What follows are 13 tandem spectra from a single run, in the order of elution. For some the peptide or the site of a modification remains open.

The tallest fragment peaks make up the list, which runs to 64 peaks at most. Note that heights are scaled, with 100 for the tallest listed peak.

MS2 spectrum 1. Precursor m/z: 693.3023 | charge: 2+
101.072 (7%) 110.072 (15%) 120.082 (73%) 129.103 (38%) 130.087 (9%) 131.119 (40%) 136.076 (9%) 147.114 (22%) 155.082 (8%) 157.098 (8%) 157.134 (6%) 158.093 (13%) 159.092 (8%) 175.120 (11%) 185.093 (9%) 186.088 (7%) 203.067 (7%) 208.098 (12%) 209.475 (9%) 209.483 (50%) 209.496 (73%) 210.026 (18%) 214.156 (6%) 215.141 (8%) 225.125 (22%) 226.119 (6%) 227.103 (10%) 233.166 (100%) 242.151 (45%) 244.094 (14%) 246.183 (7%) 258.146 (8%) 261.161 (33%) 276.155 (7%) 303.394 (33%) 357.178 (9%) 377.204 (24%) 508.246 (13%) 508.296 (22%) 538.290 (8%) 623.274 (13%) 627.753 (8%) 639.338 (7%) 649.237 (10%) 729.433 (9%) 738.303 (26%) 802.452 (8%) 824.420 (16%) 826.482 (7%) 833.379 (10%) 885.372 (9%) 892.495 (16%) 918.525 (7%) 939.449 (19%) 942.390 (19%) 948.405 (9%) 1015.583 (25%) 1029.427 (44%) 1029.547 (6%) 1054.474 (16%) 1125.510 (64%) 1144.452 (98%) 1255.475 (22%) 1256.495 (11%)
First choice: IQDSGFDDMTEK
Estimated confidence: almost certain, 99%
Error: +6.0 ppm
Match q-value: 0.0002
Assignments: y10+ 1144.452 | immonium F 120.082 | b2+ 242.151 | y9+ 1029.427 | y1-H2O+ 129.103 | y6+ 738.303 | y3+ 377.204 | y1+ 147.114 | b2-NH3+ 225.125 | y11-NH3+ 1255.475 | y8+ 942.390 | y5+ 623.274 | y4+ 508.246 | b3+ 357.178 | y7+ 885.372 | y1-NH3+ 130.087 | y2-H2O+ 258.146 | y11-H2O++ 627.753 | immonium Q 101.072 | y2+ 276.155 | a2+ 214.156

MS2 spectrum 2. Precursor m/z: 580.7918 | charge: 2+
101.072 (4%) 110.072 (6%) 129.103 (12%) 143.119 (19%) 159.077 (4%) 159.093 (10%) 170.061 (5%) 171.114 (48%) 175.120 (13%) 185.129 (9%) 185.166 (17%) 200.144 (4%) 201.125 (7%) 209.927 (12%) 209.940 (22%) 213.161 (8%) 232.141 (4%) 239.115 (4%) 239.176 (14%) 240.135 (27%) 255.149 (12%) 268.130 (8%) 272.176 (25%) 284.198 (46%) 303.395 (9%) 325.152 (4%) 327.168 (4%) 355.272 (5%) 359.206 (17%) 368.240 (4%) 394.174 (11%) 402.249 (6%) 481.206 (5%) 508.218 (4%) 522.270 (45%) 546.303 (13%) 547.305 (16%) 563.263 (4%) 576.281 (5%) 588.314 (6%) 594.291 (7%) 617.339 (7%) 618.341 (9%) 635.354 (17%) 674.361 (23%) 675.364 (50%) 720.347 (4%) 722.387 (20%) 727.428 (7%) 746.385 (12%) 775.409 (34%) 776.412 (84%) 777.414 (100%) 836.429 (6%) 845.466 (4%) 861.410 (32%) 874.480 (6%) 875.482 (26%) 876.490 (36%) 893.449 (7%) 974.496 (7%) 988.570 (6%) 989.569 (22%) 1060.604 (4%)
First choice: N(-17.03)GLGNSIYSPR
Estimated confidence: more likely than not, 70%
Close rivals: something unlisted, less likely, 30%
Assignments: y4+ 522.270 | a3+ 240.135 | y2+ 272.176 | y6+ 722.387 | y5+ 635.354 | y3+ 359.206 | y1+ 175.120 | y2-NH3+ 255.149 | b3+ 268.130 | y8+ 893.449 | y5-H2O+ 617.339 | y7+ 836.429 | b4+ 325.152 | b6-H2O+ 508.218

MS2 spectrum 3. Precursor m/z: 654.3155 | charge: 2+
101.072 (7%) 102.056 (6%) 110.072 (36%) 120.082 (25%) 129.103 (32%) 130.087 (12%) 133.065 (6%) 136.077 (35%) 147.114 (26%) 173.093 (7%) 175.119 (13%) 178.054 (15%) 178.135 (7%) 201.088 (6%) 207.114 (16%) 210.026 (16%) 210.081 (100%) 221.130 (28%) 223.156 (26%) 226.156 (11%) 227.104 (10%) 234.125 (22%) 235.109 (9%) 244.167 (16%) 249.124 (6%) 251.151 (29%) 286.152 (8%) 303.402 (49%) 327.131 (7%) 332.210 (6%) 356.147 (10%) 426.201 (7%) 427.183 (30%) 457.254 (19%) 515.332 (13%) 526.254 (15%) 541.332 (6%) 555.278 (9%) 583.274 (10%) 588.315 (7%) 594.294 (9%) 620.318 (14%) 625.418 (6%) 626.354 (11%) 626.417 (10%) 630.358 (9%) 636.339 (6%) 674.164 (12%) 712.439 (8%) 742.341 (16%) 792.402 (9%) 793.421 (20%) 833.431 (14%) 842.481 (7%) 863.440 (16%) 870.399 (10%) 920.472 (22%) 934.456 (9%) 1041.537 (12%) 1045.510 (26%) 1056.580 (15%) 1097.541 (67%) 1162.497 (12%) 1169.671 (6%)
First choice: NFPDNVYPGQR picked at isotope +1
Estimated confidence: highly likely, 85%
Close rivals: something unlisted, less likely, 15%
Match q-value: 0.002
Assignments: immonium Y 136.077 | y9+ 1045.510 | immonium F 120.082 | a2+ 234.125 | y4+ 457.254 | y5+ 620.318 | y7+ 833.431 | y1+ 175.119 | y2-NH3+ 286.152 | immonium Q 101.072

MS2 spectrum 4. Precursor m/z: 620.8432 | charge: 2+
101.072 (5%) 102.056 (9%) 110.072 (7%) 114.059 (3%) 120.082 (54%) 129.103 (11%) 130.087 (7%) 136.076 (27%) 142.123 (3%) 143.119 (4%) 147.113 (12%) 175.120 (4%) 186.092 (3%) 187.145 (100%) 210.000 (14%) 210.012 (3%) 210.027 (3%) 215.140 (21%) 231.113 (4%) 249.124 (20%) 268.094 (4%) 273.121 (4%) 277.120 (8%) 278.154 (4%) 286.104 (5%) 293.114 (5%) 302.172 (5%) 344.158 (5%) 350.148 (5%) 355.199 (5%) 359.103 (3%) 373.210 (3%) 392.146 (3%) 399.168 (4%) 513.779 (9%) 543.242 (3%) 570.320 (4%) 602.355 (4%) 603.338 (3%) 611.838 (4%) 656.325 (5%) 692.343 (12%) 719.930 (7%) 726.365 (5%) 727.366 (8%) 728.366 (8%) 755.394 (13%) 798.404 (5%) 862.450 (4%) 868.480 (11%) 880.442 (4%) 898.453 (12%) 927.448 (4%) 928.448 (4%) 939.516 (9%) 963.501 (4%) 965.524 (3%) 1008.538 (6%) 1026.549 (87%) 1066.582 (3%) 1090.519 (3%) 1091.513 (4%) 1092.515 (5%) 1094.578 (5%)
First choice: TISAIVLTGSEK with a sodium ion in place of a proton (+21.982 Da); the site is not settled
Estimated confidence: highly likely, 90%
Assignments: a2+ 187.145 | y10+ 1026.549 | b2+ 215.140 | y7+ 755.394 | y1+ 147.113 | y1-H2O+ 129.103 | y8+ 868.480 | y9+ 939.516 | y10++ 513.779 | y1-NH3+ 130.087 | y10-H2O+ 1008.538 | y6+ 656.325 | b4-H2O+ 355.199 | b11+ 1094.578 | b3+ 302.172 | precursor-H2O++ 611.838 | y11++ 570.320 | a11+ 1066.582 | b4+ 373.210 | y5+ 543.242

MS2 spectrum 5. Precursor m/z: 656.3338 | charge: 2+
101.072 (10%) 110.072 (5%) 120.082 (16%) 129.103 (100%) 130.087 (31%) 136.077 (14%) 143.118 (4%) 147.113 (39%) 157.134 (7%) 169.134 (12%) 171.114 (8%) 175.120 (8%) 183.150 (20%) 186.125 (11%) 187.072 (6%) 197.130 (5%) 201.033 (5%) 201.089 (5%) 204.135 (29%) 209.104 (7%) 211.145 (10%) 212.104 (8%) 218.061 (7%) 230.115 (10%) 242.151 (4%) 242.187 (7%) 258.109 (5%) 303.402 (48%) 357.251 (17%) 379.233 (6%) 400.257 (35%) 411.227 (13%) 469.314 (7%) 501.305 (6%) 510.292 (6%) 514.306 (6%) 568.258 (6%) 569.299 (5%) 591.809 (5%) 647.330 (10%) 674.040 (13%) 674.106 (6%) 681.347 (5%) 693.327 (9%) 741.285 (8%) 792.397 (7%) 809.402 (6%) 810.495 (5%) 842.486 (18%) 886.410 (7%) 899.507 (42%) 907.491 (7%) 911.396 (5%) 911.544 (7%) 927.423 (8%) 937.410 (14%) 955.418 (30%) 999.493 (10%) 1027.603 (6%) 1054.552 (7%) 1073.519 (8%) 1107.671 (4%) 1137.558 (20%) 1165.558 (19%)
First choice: EGAFNAEITPIK, carrying a sodium ion in place of a proton (+21.982 Da) at an undetermined site
Estimated confidence: highly likely, 90%
Assignments: y1-H2O+ 129.103 | y1+ 147.113 | y1-NH3+ 130.087 | b9+ 955.418 | a11+ 1137.558 | b11+ 1165.558 | y3+ 357.251 | immonium F 120.082 | b9-H2O+ 937.410 | a3+ 230.115 | precursor-H2O++ 647.330 | a9+ 927.423 | b7+ 741.285 | y2-H2O+ 242.187 | y8+ 907.491 | y9+ 1054.552 | b2+ 187.072 | b3+ 258.109 | y11++ 591.809

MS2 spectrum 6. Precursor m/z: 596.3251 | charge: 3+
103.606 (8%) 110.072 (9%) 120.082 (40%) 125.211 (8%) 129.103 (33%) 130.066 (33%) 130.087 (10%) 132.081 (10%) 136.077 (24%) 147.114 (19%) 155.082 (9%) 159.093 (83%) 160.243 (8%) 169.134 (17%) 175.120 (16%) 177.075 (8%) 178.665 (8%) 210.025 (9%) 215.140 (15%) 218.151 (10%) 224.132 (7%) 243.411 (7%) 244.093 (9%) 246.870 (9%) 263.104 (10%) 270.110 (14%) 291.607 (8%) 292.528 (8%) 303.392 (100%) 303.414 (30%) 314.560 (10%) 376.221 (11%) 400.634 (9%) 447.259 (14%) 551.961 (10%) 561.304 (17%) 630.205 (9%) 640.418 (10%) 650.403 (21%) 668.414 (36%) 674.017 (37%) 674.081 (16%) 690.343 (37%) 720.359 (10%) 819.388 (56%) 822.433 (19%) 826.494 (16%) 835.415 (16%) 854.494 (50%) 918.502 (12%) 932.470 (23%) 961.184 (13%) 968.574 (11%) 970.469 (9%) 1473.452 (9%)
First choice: RPVLTTWLEENAGTAK picked at isotope +1
Estimated confidence: almost certain, 99%
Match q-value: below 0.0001
Assignments: immonium W 159.093 | y8+ 819.388 | b7+ 854.494 | y7+ 690.343 | b6+ 668.414 | y1-H2O+ 129.103 | y9+ 932.470 | b6-H2O+ 650.403 | y1+ 147.114 | y6+ 561.304 | a7+ 826.494 | y5+ 447.259 | y4+ 376.221 | y1-NH3+ 130.087 | y2+ 218.151 | a6+ 640.418 | y5++ 224.132

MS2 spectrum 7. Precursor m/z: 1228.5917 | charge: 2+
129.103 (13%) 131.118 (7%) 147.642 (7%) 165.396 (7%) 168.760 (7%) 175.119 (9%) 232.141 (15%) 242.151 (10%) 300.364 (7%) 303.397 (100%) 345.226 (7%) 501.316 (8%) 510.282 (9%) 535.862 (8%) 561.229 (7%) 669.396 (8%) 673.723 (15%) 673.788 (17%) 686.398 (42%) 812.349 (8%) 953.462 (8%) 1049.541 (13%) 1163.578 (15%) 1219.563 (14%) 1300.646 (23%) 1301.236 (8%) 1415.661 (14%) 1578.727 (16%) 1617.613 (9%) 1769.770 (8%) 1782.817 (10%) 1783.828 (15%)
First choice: IQSSWAGFYDHNTFDANGVIGR picked at isotope +1
Estimated confidence: highly likely, 90%
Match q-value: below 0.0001
Assignments: y7+ 686.398 | y12+ 1300.646 | y14+ 1578.727 | y16+ M+1 1783.828 | y2+ 232.141 | y11+ 1163.578 | precursor-NH3++ 1219.563 | y13+ 1415.661 | y10+ 1049.541 | y16+ 1782.817 | b2+ 242.151 | y1+ 175.119 | y5+ 501.316 | b15+ 1769.770 | y3+ 345.226

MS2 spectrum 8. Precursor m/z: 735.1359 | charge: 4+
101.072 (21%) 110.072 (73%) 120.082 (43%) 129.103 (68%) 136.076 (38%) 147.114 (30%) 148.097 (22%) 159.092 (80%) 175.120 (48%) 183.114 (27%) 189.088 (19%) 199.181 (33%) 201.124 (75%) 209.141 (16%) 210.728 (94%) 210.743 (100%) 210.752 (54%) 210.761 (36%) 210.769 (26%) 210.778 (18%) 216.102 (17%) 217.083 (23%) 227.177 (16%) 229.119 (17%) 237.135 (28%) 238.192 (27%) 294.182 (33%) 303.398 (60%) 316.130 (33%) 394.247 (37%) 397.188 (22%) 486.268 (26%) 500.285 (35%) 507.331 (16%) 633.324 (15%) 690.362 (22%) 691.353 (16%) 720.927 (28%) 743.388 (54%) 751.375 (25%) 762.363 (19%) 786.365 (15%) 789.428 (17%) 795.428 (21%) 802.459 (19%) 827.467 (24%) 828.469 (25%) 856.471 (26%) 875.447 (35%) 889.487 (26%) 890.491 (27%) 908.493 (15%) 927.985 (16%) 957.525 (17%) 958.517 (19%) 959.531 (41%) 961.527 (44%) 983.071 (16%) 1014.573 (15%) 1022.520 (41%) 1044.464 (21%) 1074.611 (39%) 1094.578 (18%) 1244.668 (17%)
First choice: EVWEIAPEKHQPGLVEHTIGWPLDR picked at isotope +1
Estimated confidence: highly likely, 90%
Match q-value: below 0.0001
Assignments: immonium W 159.092 | a2+ 201.124 | immonium H 110.072 | y6+ 743.388 | y1+ 175.120 | y4+ 500.285 | y7+ 856.471 | b13++ 751.375 | b3-H2O+ 397.188 | immonium Q 101.072 | y14++ 795.428 | y9+ 1094.578 | y8+ 957.525 | b2+ 229.119 | y16++ 927.985

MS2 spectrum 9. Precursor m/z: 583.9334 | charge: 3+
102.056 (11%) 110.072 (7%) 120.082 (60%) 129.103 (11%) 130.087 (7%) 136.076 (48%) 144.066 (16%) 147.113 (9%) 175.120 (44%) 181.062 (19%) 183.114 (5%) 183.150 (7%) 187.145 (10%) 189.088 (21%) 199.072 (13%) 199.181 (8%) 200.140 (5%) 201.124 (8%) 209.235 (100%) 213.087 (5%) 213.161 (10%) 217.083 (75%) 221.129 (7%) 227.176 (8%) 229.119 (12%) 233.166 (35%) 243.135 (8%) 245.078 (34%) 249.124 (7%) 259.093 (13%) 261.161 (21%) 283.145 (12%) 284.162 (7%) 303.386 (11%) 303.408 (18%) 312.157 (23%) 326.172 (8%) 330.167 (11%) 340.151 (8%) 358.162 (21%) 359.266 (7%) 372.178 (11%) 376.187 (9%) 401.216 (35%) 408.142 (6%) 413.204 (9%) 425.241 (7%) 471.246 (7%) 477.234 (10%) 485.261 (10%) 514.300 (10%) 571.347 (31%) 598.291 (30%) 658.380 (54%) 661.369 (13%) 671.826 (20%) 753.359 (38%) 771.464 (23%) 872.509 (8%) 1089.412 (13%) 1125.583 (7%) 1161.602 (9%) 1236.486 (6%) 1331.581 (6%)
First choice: DEYFPQASEFLPER + a sodium ion in place of a proton (+21.982 Da) (site open)
Estimated confidence: highly likely, 90%
Assignments: a2+ 217.083 | immonium F 120.082 | immonium Y 136.076 | y1+ 175.120 | y12++ 753.359 | y3+ 401.216 | b2+ 245.078 | y10++ 598.291 | y11++ 671.826 | b9+ 1089.412 | y5+ 661.369 | immonium E 102.056 | y4+ 514.300 | b10+ 1236.486 | b3+ 408.142

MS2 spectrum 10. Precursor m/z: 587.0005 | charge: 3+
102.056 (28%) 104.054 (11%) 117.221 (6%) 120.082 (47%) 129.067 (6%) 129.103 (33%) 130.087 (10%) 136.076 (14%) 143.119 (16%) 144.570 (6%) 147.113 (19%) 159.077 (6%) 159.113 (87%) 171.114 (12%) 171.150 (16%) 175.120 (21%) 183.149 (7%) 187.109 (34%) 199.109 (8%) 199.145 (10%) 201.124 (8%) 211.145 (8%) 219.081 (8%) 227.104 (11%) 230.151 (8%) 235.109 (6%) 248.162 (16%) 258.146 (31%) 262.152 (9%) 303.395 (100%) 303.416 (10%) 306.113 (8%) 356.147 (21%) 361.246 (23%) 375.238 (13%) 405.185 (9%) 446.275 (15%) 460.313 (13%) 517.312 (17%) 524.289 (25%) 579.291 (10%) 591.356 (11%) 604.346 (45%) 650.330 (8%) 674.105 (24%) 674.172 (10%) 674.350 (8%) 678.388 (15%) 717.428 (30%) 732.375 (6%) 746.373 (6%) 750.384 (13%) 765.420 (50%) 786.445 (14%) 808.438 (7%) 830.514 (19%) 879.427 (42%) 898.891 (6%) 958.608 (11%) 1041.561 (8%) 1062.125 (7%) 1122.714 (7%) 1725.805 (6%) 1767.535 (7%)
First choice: SVAVEEANKLLSAAISR picked at isotope +1
Estimated confidence: almost certain, 99%
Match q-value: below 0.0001
Assignments: a2+ 159.113 | y6+ 604.346 | b2+ 187.109 | b3+ 258.146 | y7+ 717.428 | immonium E 102.056 | y1+ 175.120 | y8+ 830.514 | y5+ 517.312 | y4+ 446.275 | y15++ 786.445 | y3+ 375.238 | y9+ 958.608 | y2+ 262.152 | b10+ 1041.561 | a3+ 230.151

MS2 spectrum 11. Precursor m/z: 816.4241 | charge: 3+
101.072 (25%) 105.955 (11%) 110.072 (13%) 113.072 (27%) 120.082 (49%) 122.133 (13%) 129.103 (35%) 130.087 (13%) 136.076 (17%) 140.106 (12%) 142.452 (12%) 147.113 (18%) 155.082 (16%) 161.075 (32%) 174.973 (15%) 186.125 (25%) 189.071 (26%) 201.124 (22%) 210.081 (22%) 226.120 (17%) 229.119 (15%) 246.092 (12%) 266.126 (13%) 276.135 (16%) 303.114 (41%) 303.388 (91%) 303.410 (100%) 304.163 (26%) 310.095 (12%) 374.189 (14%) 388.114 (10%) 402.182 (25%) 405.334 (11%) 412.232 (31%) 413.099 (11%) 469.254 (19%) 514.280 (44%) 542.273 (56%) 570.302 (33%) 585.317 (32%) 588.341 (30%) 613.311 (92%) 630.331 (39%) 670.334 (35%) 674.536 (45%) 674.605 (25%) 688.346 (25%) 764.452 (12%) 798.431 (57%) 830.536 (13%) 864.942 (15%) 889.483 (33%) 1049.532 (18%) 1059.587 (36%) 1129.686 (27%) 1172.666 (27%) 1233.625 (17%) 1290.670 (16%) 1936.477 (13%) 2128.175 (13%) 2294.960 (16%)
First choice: GMNVMLQSENGILGLGPFPTKDK picked at isotope +1
Estimated confidence: more likely than not, 70%
Close rivals: GMNVMLQSEN(+0.98)GILGLGPFPTKDK, less likely, 15%
Assignments (top candidate): immonium F 120.082 | b3+ 303.114 | y10+ 1059.587 | y1-H2O+ 129.103 | y8+ 889.483 | a2+ 161.075 | y5+ 588.341 | y11+ 1172.666 | b2+ 189.071 | b4+ 402.182 | immonium Q 101.072 | y1+ 147.113 | a4+ 374.189 | y1-NH3+ 130.087

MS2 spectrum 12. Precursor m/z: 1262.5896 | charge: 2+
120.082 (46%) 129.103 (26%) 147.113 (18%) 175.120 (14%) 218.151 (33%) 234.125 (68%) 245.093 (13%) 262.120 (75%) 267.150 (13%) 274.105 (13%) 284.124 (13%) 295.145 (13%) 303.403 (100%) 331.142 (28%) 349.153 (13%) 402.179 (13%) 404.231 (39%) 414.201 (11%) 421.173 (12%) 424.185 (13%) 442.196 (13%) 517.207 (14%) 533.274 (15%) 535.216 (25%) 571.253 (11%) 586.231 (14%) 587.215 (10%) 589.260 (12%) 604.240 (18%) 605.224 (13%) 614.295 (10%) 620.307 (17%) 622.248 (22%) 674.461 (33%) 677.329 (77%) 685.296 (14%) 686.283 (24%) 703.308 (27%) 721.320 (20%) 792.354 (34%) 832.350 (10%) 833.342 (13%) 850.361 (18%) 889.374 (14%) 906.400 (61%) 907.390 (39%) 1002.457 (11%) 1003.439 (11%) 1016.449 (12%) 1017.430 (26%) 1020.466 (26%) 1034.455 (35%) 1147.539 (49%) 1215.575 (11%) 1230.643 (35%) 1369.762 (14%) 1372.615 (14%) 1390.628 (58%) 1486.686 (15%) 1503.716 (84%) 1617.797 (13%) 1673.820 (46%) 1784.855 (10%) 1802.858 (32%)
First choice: NFSADSVEGILENLQNDGSEWAK picked at isotope +1
Estimated confidence: almost certain, 99%
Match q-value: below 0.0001
Assignments: y13+ 1503.716 | y6+ 677.329 | b2+ 262.120 | a2+ 234.125 | y8+ 906.400 | y12+ 1390.628 | y10+ 1147.539 | y15+ 1673.820 | immonium F 120.082 | b9+ 907.390 | y3+ 404.231 | y9+ 1034.455 | y7+ 792.354 | y2+ 218.151 | y16+ 1802.858 | b3-H2O+ 331.142 | b7-H2O+ 703.308 | b10+ 1020.466 | y1-H2O+ 129.103 | y9-NH3+ 1017.430 | b5+ 535.216 | b6+ 622.248 | b7+ 721.320 | b6-H2O+ 604.240 | y1+ 147.113 | b8+ 850.361 | y5+ 620.307 | y4+ 533.274 | y13-NH3+ 1486.686 | y12-H2O+ 1372.615 | b9-H2O+ 889.374 | b5-H2O+ 517.207 | b4-H2O+ 402.179 | b6-NH3+ 605.224 | b2-NH3+ 245.093 | internal-SAD 274.105 | b8-NH3+ 833.342 | b3+ 349.153 | internal-FSAD 421.173 | y9-H2O+ 1016.449 | b10-H2O+ 1002.457 | b10-NH3+ 1003.439 | b8-H2O+ 832.350 | y16-H2O+ 1784.855

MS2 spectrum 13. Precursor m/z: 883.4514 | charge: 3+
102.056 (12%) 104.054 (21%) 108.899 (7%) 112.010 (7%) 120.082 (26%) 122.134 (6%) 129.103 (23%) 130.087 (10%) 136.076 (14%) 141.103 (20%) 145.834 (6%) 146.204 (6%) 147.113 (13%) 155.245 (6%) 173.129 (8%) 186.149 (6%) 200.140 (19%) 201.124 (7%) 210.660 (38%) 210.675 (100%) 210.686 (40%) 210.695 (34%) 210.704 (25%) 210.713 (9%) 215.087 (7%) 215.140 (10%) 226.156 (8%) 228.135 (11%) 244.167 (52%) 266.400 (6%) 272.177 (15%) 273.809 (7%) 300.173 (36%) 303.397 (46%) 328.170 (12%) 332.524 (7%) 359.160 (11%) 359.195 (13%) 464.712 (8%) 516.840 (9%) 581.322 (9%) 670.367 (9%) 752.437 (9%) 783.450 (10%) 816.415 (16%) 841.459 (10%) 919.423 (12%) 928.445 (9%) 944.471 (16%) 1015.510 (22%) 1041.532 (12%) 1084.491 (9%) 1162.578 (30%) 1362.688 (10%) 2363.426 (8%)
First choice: IWISNGGIAEIMTVFAQTEQVDPK picked at isotope +1
Estimated confidence: more likely than not, 65%
Close rivals: IWISN(+0.98)GGIAEIMTVFAQTEQVDPK, less likely, 25%
Assignments (top candidate): y2+ 244.167 | b2+ 300.173 | y10+ 1162.578 | immonium F 120.082 | y1-H2O+ 129.103 | y9+ 1015.510 | immonium M 104.054 | y7+ 816.415 | y8+ 944.471 | a2+ 272.177 | y1+ 147.113 | y3+ 359.195 | b10+ 1041.532 | immonium E 102.056 | internal-QTE 359.160 | internal-GGI 228.135 | y12+ 1362.688 | y1-NH3+ 130.087 | b8+ 841.459 | y2-H2O+ 226.156

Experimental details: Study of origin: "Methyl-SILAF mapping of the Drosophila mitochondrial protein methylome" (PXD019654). Organism(s): Drosophila melanogaster. Proteins were cut into peptides with trypsin. These are HCD spectra.